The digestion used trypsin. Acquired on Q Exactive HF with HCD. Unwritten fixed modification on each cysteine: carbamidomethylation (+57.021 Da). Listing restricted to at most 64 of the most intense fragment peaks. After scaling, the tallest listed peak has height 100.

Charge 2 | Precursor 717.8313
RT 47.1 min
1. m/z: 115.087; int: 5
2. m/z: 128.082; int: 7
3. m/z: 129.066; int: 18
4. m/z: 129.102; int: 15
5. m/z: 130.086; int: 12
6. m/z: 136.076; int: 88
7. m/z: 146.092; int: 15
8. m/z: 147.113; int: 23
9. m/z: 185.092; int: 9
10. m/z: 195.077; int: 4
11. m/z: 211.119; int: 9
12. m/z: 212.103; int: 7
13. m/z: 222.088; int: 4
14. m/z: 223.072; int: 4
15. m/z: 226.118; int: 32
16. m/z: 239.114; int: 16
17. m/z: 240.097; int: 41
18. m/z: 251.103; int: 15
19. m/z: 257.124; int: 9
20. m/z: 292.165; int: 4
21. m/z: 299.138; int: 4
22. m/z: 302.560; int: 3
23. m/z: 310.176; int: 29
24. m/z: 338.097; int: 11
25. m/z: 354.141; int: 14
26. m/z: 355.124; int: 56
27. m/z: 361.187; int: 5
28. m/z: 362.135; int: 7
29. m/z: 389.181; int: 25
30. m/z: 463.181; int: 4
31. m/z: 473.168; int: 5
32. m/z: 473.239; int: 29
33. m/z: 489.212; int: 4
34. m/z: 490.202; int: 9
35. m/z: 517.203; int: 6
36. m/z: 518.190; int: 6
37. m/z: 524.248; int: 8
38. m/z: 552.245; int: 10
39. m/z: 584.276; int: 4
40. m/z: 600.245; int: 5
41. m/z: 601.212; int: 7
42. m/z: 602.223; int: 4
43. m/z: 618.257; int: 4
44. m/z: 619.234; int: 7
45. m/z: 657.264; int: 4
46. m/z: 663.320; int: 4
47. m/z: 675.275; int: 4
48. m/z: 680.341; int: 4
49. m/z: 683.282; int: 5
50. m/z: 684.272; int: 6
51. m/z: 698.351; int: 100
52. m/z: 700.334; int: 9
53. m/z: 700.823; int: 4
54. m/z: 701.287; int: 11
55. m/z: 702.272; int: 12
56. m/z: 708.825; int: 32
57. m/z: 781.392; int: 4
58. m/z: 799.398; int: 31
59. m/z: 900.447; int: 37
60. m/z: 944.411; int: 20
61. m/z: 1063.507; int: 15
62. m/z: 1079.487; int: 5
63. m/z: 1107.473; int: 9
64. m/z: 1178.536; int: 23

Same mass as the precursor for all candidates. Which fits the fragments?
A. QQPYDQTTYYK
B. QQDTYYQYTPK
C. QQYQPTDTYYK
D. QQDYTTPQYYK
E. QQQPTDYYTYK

The peptide is QQDYTTPQYYK (D). Matched b and y ions: 5 for A, 5 for B, 5 for C, 9 for D and 4 for E.

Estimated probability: 99%
Peak annotations: y1-H2O = 129.102, y1-NH3 = 130.086, imm(Y) = 136.076, y1 = 147.113, int(PQ) = 226.118, b2-H2O = 239.114, b2-NH3 = 240.097, b2 = 257.124, y2-H2O = 292.165, y2 = 310.176, b3-H2O = 354.141, b3-NH3 = 355.124, int(PQY) = 389.181, y3 = 473.239, b4-H2O = 517.203, b4-NH3 = 518.190, int(PQYY) = 552.245, y4-NH3 = 584.276, b5-H2O = 618.257, b5-NH3 = 619.234, y5 = 698.351, prec-H2O^2 = 708.825, y6-H2O = 781.392, y6 = 799.398, y7 = 900.447, b8-H2O = 944.411, y8 = 1063.507, b9-H2O = 1107.473, y9 = 1178.536